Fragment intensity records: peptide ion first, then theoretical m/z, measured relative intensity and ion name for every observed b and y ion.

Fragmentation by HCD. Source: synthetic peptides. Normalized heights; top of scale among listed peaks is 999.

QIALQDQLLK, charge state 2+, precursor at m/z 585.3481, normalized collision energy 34
147.113	529	y1
242.150	231	b2
260.197	317	y2
313.187	134	b3
373.281	119	y3
426.271	54	b4
501.340	215	y4
616.366	337	y5
669.357	144	b6
744.425	608	y6
857.509	346	y7
928.546	999	y8

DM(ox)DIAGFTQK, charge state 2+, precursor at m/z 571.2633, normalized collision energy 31
147.113	550	y1
263.070	572	b2
275.171	141	y2
376.219	245	y3
378.097	504	b3
523.287	156	y4
580.309	487	y5
619.239	33	b6
651.346	999	y6
764.430	283	y7
879.457	466	y8

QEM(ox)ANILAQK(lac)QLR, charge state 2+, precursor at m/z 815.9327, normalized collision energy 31
175.119	49	y1
258.108	8	b2
288.203	6	y2
405.144	9	b3
416.262	6	y3
590.224	3	b5
608.306	6	b10^2+
616.378	12	y4
672.335	4	b11^2+
744.436	18	y5
815.473	999	y6
928.557	40	y7
1015.488	4	b9
1041.641	11	y8
1155.684	15	y9
1226.722	9	y10

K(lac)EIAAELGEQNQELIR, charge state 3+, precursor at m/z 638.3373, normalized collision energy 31
175.119	999	y1
288.203	372	y2
293.166	11	b5^2+
330.166	260	b2
357.687	50	b6^2+
386.719	55	y6^2+
401.287	263	y3
442.740	108	b8^2+
443.250	277	b3
450.749	68	y7^2+
514.287	395	b4
530.330	368	y4
571.290	99	b10^2+
585.324	166	b5
600.323	120	y10^2+
658.388	192	y5
692.341	13	b12^2+
714.367	580	b6
772.431	580	y6
813.404	38	b14^2+
827.451	123	b7
884.472	109	b8
900.490	582	y7
1013.515	72	b9
1029.532	62	y8
1086.554	165	y9
1199.638	8	y10
1383.675	26	b12

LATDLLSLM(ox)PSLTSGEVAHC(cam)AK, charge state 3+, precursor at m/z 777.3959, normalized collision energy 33
147.113	180	y1
185.128	999	b2
218.150	113	y2
286.176	162	b3
401.203	560	b4
514.287	334	b5
678.832	56	y13^2+
714.403	67	b7
871.409	167	y8

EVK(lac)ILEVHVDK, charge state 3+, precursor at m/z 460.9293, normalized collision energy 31
147.113	543	y1
181.108	45	y3^2+
229.118	213	b2
249.637	266	y4^2+
262.140	468	y2
299.171	352	y5^2+
361.208	446	y3
363.693	98	y6^2+
420.235	684	y7^2+
429.234	114	b3
476.777	252	y8^2+
498.267	687	y4
542.318	53	b4
576.835	318	y9^2+
597.336	569	y5
617.838	12	b10^2+
626.369	27	y10^2+
655.403	37	b5
726.378	999	y6
784.445	3	b6
839.462	948	y7
952.546	104	y8

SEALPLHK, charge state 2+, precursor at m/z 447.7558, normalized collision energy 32
147.113	887	y1
217.082	922	b2
284.172	412	y2
288.119	881	b3
339.719	18	y6^2+
397.256	89	y3
404.240	55	y7^2+
494.309	999	y4
607.393	163	y5
611.340	37	b6
678.430	358	y6
807.472	132	y7

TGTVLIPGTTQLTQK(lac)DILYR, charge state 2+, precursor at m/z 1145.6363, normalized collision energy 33
175.119	175	y1
260.124	29	b3
338.182	34	y2
359.193	84	b4
472.277	200	b5
564.350	135	y4
853.460	129	y14^2+
1108.600	88	y8
1450.790	48	y11
1705.912	999	y14
1818.996	53	y15